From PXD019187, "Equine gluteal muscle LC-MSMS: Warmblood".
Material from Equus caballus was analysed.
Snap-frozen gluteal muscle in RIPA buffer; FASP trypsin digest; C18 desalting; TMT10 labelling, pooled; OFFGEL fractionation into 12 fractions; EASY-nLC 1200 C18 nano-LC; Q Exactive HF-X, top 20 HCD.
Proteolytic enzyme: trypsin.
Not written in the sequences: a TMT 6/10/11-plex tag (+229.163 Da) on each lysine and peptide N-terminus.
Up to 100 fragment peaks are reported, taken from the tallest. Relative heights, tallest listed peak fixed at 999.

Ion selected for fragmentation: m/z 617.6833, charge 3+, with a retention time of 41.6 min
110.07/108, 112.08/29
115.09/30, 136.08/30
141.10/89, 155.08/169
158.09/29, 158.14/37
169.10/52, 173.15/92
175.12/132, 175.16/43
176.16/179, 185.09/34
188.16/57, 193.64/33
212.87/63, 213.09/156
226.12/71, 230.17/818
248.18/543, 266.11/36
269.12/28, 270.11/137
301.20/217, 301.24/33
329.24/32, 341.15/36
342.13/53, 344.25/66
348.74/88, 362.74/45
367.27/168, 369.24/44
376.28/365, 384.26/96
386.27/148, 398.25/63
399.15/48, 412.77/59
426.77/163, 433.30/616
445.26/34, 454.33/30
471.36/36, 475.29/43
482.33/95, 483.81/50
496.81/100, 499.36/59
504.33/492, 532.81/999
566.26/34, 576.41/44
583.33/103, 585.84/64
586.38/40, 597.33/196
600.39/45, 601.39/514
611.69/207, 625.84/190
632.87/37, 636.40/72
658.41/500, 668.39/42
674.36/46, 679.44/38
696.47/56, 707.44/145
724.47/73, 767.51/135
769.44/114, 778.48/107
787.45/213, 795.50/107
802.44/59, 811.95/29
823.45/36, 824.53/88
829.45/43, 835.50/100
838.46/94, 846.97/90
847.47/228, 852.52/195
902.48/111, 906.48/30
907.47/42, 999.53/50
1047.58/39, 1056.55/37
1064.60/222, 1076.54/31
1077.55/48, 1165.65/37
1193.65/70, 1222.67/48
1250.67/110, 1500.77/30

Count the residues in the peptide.
It has 15 residues.

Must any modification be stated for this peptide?
No modification to report.

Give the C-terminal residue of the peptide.
Lysine, symbol K.

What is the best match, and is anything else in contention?
RLPGAAGPDEGPAGK
P(correct): 0.99

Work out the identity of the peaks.
mz,ion
376.28,y1
433.30,y2
504.33,y3
601.39,y4
301.20,y4^2+
658.41,y5
787.45,y6
902.48,y7
999.53,y8
1056.55,y9
386.27,b1
193.64,b1^2+
499.36,b2
724.47,b5
362.74,b5^2+
795.50,b6
398.25,b6^2+
852.52,b7
426.77,b7^2+
475.29,b8^2+
1064.60,b9
532.81,b9^2+
1193.65,b10
597.33,b10^2+
1250.67,b11
625.84,b11^2+
674.36,b12^2+
769.44,y6-H2O
482.33,b2-NH3
636.40,b4-NH3
707.44,b5-NH3
778.48,b6-NH3
835.50,b7-NH3
1047.58,b9-NH3
471.36,a2
696.47,a5
767.51,a6
824.53,a7
1165.65,a10
1222.67,a11
611.69,p-H2O^3+
141.10,int(PA-CO)
155.08,int(PG)
169.10,int(PA)
185.09,int(PD-CO)
213.09,int(PD)
226.12,int(PGA)
270.11,int(GPD)
341.15,int(AGPD)
342.13,int(PDE)
399.15,int(GPDE)
230.17,whole tag

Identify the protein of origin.
Thymocyte nuclear protein 1 (THYN1, A0A5F5PLE5), residues 109 to 123.

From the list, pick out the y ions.
y1, y2, y3, y4, y5, y6, y7, y8 and y9.

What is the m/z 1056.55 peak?
m/z 1056.55 corresponds to y9, i.e. the last 9 residues (GPDEGPAGK), charge 1+.

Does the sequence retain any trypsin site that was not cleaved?
No cut occurred after R1, so the count is 1.